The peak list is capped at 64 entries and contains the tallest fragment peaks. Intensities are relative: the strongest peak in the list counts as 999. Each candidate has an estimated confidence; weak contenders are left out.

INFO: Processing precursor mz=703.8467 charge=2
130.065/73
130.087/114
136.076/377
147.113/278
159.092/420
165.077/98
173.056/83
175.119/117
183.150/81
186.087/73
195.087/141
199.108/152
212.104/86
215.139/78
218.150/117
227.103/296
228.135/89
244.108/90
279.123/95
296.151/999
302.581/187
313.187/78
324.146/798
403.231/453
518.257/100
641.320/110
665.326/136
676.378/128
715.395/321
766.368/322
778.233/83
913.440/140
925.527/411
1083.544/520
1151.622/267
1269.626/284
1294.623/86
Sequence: HWGLFTFDGQAK - 0.99
Modified residues: none
Elemental formula: C67H91N17O17
Error: +0.7 ppm
Precursor neutral mass: 1405.679 Da
Stretches of unproven order: G3-L4, G9-Q10
Peak labels:
296.151	a2
324.146	b2
1083.544	y10
403.231	y4
159.092	imm(W)
766.368	y7
1269.626	y11
147.113	y1
913.440	y8
665.326	y6
218.150	y2
130.087	y1-NH3
641.320	b5
518.257	y5
244.108	WG internal
173.056	DG internal
186.087	GQ internal

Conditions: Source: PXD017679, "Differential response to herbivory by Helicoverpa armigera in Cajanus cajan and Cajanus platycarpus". Biological source: Cajanus cajan. Leaf proteomes of pod borer susceptible Cajanus cajan and resistant wild relative Cajanus platycarpus are compared after Helicoverpa armigera herbivory. The design likely includes control and herbivore-fed leaves at time points such as 96 h. Recorded for this sample: material: leaf. The peptides result from digestion with trypsin. These spectra were measured on Q Exactive HF.